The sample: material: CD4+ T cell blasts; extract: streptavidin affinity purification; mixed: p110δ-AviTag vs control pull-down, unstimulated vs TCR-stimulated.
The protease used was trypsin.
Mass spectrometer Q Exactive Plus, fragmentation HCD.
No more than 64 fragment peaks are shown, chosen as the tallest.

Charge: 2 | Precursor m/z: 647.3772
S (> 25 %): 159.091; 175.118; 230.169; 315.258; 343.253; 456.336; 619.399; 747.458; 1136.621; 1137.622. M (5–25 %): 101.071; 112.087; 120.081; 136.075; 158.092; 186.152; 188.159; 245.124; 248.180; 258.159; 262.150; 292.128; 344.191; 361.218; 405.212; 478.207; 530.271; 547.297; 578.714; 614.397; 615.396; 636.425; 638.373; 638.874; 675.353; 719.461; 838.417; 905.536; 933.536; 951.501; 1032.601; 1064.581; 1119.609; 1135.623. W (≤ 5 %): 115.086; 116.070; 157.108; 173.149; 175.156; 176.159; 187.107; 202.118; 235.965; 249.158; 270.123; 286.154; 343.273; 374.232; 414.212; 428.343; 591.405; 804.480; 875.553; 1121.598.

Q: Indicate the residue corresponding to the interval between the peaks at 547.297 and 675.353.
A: Here the gap is 128.056, a match for glutamine (Q) with its residue mass of 128.059.

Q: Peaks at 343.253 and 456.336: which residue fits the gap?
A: Difference 113.083, in line with leucine or isoleucine (L/I) (residue mass 113.084).

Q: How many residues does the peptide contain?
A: Peptide length = 8 residues.

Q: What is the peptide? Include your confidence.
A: [+229.1629]-LIYQWVSR, confident, 99%

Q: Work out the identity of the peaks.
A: y1 175.118, y2 262.150, y3 361.218, y4 547.297, y5 675.353, y6 838.417, y7 951.501, b1 343.253, b2 456.336, b3 619.399, b4 747.458, b5 933.536, b6 1032.601, y1-H2O 157.108, y1-NH3 158.092, y2-NH3 245.124, y3-NH3 344.191, y4-NH3 530.271, a1 315.258, a2 428.343, a3 591.405, a4 719.461, a5 905.536, p-H2O++ 638.373, int(VS) 187.107, int(WV-CO) 258.159, int(WV) 286.154, int(YQ) 292.128, int(IYQ) 405.212, int(QWV) 414.212, int(YQW) 478.207, imm(Q) 101.071, imm(R-NH3) 112.087, imm(Y) 136.075, imm(W) 159.091, intact tag 230.169, p-H2O++ isotope 638.874